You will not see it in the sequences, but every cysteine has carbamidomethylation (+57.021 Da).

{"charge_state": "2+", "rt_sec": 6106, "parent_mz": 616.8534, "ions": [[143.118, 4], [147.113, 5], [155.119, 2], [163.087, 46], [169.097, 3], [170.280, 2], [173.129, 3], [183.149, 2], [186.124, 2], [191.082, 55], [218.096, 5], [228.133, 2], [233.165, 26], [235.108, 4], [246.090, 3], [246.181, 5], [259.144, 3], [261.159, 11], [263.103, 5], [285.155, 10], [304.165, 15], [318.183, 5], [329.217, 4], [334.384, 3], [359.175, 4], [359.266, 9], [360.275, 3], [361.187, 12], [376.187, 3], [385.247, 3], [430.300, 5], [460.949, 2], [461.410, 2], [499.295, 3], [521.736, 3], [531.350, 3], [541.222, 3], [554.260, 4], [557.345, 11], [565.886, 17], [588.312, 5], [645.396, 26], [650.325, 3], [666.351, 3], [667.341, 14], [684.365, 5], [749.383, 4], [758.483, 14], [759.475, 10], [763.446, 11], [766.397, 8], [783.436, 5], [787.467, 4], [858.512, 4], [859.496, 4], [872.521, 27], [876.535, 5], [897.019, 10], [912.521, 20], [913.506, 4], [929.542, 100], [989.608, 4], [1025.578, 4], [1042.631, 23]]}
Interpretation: (+43.01)-FIGNLNTAIVK
Conf.: 50%
Not ruled out: (+43.01)-FIGNLNTALVK (confidence 50%)
These differ only by I and L, which have the same mass.
Measured neutral mass: 1231.692 Da
Fragment ions (best match): y1 at 147.11; y2 at 246.18; y3 at 359.27; y4 at 430.30; y5 at 531.35; y6 at 645.40; y7 at 758.48; y8 at 872.52; y9 at 929.54; y10 at 1042.63; b1 at 191.08; b2 at 304.17; b3 at 361.19; b5 at 588.31; y9-NH3 at 912.52; a1 at 163.09; int NL at 228.13; int IGN at 285.16; int TAIV at 385.25

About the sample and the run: This sample is of Homo sapiens origin. Ion dissociation was performed by HCD.